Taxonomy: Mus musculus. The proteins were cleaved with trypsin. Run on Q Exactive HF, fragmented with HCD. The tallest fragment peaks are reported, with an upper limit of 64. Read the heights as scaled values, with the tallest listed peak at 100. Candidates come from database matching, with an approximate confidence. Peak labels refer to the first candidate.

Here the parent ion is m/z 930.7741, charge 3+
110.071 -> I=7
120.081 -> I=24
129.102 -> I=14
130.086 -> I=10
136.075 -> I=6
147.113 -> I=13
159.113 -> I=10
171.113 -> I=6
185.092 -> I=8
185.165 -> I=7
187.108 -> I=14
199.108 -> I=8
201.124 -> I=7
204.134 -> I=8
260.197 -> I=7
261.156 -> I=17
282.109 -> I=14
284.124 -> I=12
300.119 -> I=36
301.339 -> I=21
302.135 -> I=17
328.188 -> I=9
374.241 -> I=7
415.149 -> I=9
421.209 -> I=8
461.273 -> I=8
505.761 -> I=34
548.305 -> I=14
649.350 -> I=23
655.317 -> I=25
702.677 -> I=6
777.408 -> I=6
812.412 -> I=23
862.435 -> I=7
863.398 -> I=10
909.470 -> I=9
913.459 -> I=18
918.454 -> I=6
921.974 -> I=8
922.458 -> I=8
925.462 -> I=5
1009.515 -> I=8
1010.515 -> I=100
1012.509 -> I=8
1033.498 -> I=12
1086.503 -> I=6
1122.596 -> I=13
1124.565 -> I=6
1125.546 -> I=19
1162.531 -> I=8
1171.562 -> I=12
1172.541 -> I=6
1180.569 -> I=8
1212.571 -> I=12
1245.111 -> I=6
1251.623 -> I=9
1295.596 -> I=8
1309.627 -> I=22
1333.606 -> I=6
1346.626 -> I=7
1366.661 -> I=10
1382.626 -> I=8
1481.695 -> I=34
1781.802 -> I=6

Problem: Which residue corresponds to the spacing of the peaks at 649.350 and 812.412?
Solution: Gap: 163.062 | Match: tyrosine (Y) | Residue mass: 163.063

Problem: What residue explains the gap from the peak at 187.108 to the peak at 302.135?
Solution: A residue mass of 115.027, that of aspartate (D), matches the observed gap of 115.027.

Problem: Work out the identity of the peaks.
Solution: 147.113 [y1], 204.134 [y2], 261.156 [y3], 374.241 [y4], 461.273 [y5], 548.305 [y6], 649.350 [y7], 812.412 [y8], 913.459 [y9], 1010.515 [y10], 505.761 [y10²⁺], 1125.546 [y11], 1212.571 [y12], 1309.627 [y13], 655.317 [y13²⁺], 1781.802 [y17], 1086.503 [y20²⁺], 1171.562 [y22²⁺], 1245.111 [y23²⁺], 187.108 [b2], 302.135 [b3], 862.435 [b8], 1009.515 [b9], 1122.596 [b10], 1251.623 [b11], 1366.661 [b12], 1481.695 [b13], 129.102 [y1-H2O], 130.086 [y1-NH3], 284.124 [b3-H2O], 159.113 [a2], 171.113 [int GL], 185.092 [int PS], 199.108 [int PT], 201.124 [int LS], 282.109 [int DPS-H2O], 300.119 [int DPS], 415.149 [int DDPS], 120.081 [imm F], 136.075 [imm Y]

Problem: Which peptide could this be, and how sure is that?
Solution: VSDFGLSRFLEDDPSDPTYTSSLGGK
Certainty: 99%
Competing matches: none found